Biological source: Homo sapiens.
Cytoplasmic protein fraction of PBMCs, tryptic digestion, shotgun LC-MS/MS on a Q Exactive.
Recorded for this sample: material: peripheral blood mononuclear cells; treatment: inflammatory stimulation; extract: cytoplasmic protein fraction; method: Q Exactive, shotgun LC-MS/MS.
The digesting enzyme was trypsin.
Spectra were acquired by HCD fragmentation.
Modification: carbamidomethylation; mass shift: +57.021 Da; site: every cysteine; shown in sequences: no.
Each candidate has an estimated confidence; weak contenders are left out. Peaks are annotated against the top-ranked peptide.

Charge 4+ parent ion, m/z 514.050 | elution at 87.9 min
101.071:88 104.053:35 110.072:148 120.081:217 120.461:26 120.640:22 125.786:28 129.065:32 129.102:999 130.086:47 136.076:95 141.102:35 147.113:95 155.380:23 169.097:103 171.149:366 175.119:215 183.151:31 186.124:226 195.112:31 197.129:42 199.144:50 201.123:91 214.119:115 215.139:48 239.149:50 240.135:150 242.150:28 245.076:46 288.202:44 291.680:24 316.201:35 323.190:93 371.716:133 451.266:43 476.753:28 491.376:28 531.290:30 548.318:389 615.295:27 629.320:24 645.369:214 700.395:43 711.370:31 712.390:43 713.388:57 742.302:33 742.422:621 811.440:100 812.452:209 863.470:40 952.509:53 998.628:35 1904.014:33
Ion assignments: 742.422 (y6+); 548.318 (y4+); 171.149 (a2+); 175.119 (y1+); 645.369 (y5+); 371.716 (y6++); 136.076 (imm(Y)); 323.190 (y5++); 101.071 (imm(Q)); 199.144 (b2+); 245.076 (internal ED); 288.202 (y2+); 451.266 (y3+); 863.470 (y14++); 195.112 (internal PP); 531.290 (y4-NH3+); 242.150 (internal LQ)
Candidate sequences:
* VVKELEDLQKKPPPYLR at M+1, 85%
Chemical formula: C95H158N24O26
Monoisotopic mass: 2051.1779 Da
Bond coverage: 8 of 16
Source protein: Ubiquitin/ISG15-conjugating enzyme E2 L6 (UBE2L6, O14933)
Protein positions: 7-23
Protein's organism: Homo sapiens